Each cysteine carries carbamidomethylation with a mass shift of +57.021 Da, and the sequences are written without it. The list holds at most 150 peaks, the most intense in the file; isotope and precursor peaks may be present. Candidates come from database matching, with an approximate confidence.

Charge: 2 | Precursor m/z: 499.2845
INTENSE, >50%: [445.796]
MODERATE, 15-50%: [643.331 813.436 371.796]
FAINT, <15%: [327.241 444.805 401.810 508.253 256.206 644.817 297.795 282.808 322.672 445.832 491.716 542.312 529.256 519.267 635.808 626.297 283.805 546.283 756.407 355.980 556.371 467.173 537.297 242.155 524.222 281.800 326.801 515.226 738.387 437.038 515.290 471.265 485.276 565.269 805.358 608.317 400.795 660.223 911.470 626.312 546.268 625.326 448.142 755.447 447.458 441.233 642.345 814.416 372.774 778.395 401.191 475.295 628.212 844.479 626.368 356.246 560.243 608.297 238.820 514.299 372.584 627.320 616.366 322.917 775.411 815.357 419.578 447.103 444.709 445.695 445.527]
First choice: ALGLPQGWR (confidence 0.99)
Modifications: none
Explained intensity: 23%
Bonds covered: 4 of 8
From protein: ATP phosphoribosyltransferase regulatory subunit (hisZ, Q579Q7)
Residues the ladder does not order: A1-L2, Q6-R9
Interpreted peaks: b3 at 242.16, y3-NH3 at 401.19, y4-NH3 at 529.26, y4 at 546.28, y5-NH3 at 626.30, y5 at 643.33, y6 at 756.41, y7 at 813.44

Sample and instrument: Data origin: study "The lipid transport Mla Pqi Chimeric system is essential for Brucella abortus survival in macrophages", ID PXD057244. Sample organism: Brucella abortus. Sample conditions: material: cell lysate; extract: Strep-tag affinity pull-down of MpcA (MagStrep XT beads). Digestion was done with trypsin. MS instrument: timsTOF Pro.